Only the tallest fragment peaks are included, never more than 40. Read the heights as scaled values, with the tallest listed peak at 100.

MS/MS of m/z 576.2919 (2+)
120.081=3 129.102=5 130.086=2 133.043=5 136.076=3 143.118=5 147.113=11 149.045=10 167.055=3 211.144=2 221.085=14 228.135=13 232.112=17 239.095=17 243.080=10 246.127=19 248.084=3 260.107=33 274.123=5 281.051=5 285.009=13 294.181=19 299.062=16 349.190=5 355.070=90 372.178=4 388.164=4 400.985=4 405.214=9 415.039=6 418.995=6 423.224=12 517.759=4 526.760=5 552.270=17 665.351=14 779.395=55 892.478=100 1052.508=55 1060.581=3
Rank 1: VC[+57.0215]LNIEEFK
Match probability: 99%
Elemental formula: C51H82N12O16S
Precursor mass error: +0.0 ppm
Intensity explained: 65%
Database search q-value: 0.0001
Measured neutral mass: 1150.569 Da
Residues whose order the peaks leave open: none
Marked peaks: 892.478 = y7, 1052.508 = y8, 779.395 = y6, 260.107 = b2, 294.181 = y2, 246.127 = int. C[+57.0215]L-CO, 552.270 = y4, 232.112 = a2, 665.351 = y5, 228.135 = int. LN, 423.224 = y3, 147.113 = y1, 405.214 = y3-H2O, 129.102 = y1-H2O, 133.043 = C(cam) immonium, 274.123 = int. C[+57.0215]L, 526.760 = y8^2, 388.164 = int. C[+57.0215]LN, 372.178 = int. IEE, 120.081 = F immonium, 130.086 = y1-NH3

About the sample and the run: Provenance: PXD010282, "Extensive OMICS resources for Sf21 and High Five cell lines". Species in the dataset: Spodoptera frugiperda and Trichoplusia ni. Conditions of this sample: strain: High Five; material: cells; extract: tryptic peptides, high pH reversed-phase prefractionated; method: MaxQuant Andromeda peak list, HCD FTMS. Protein digestion was performed with trypsin. These are deconvoluted peaks, so an ion of higher charge, the precursor included, can appear at its 1+ m/z.